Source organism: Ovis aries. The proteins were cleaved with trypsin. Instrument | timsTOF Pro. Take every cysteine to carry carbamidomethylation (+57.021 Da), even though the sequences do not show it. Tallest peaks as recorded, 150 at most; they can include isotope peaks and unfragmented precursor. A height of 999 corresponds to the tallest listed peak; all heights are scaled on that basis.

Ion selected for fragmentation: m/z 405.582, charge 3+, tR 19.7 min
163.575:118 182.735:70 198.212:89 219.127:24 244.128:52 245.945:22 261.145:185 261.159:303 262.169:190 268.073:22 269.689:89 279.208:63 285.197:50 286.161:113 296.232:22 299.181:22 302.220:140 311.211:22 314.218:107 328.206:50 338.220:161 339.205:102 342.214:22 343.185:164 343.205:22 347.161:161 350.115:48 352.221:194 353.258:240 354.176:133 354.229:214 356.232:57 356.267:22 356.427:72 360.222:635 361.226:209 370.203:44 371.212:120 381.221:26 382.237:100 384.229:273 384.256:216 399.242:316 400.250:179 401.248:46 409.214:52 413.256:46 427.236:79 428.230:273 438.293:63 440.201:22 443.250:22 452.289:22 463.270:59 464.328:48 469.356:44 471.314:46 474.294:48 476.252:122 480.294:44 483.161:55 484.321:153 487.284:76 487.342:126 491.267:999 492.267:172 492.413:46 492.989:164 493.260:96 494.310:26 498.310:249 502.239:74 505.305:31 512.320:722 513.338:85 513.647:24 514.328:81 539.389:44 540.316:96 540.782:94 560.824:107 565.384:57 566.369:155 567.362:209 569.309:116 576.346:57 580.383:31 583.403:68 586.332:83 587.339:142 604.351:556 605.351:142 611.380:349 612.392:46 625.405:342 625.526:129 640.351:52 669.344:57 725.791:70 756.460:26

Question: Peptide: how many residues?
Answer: Residues: 12.

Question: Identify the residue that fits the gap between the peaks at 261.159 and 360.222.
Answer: The difference is 99.063, which corresponds to valine (V), residue mass 99.068.

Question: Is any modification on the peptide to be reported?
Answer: None.

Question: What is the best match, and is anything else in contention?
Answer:
1. VKGVGGIIMVNK 0.99

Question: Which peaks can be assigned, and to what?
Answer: 261.159 y2 +NK, 360.222 y3 +V, 491.267 y4 +M, 604.351 y5 +I, 285.197 b3 +VKG, 384.256 b4 +V, 498.310 b6 +GG, 611.380 b7 +I, 244.128 y2-NH3, 342.214 y3-H2O, 343.205 y3-NH3, 480.294 b6-H2O, 354.229 b8-NH3²⁺, 356.267 a4, 361.226 y3 iso1, 492.267 y4 iso1, 605.351 y5 iso1

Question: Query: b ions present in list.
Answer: b3, b4, b6 and b7.

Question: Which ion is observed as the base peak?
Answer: The ion y4 gives the peak at m/z 491.267; it corresponds to the last 4 residues (MVNK), charge 1+.